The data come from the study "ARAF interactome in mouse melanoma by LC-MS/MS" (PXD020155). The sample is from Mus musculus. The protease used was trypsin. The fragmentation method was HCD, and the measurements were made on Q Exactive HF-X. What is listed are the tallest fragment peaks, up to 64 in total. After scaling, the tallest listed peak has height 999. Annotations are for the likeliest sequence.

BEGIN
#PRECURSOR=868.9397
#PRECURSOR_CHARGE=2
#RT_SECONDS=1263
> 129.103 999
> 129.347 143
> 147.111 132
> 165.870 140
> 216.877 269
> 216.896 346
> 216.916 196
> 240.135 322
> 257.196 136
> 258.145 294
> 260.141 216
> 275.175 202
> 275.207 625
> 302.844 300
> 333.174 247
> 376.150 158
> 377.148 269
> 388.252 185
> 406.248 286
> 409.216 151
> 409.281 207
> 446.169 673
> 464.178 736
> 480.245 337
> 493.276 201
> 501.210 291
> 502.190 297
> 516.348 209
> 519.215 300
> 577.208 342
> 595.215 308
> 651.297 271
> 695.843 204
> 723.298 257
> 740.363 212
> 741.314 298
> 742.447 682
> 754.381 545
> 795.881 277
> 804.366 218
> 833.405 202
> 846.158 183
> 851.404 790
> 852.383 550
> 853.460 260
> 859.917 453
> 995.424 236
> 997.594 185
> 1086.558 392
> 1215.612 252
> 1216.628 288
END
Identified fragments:
147.11 y1 +K
275.18 y2 +Q
388.25 y3 +L
516.35 y4 +K
742.45 y6 +PE
1086.56 y9 +SEQ
1215.61 y10 +E
651.30 b5
995.42 b8 +SEQ
795.88 b13++
129.10 y1-H2O
258.15 y2-NH3
853.46 y7-NH3
376.15 b3-H2O
859.92 precursor-H2O++
Rank 1: YTEKESEQPEKLQK
Match confidence: very strong, 99%
Elemental formula: C75H121N19O28; Matched intensity: 31%; Taxon: Mus musculus; Observed mass: 1735.865 Da; Order not shown by the fragments: Y1-K4, S6-Q8, P9-E10